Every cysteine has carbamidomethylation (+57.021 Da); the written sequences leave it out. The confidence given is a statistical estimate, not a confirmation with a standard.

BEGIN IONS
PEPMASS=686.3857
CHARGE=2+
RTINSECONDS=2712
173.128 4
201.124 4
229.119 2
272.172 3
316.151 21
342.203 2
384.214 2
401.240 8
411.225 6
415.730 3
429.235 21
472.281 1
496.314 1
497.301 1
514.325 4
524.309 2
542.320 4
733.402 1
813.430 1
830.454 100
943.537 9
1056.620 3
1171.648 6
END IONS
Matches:
1) SLDLIPNFTVPR [very strong, 99%]
Elemental formula: C63H102N16O18
Calculated monoisotopic mass: 1370.7558 Da
Mass error: +0.8 ppm
Intensity explained: 97%
Bonds covered: 6 of 11
Source protein: Protein translocase subunit SecY (secY, A0A0D8FYR4)
Position in protein: 148-159
Fragment annotation:
m/z 173.13: a2
m/z 201.12: b2
m/z 229.12: internal LD
m/z 272.17: y2
m/z 316.15: b3
m/z 342.20: internal LDL
m/z 401.24: a4
m/z 411.23: b4-H2O
m/z 415.73: y7^2
m/z 429.24: b4
m/z 514.33: a5
m/z 524.31: b5-H2O
m/z 542.32: b5
m/z 733.40: y6
m/z 813.43: y7-NH3
m/z 830.45: y7
m/z 943.54: y8
m/z 1056.62: y9
m/z 1171.65: y10

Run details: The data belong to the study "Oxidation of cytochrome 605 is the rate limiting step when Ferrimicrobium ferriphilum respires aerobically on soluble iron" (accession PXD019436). The analysed material came from Ferrimicrobium acidiphilum DSM 19497. Sample conditions: run type: fraction series; strain: DSM 19497; material: cells; fraction: basic reverse phase fraction 02. Digestion was done with trypsin. Acquired on Orbitrap Fusion with HCD.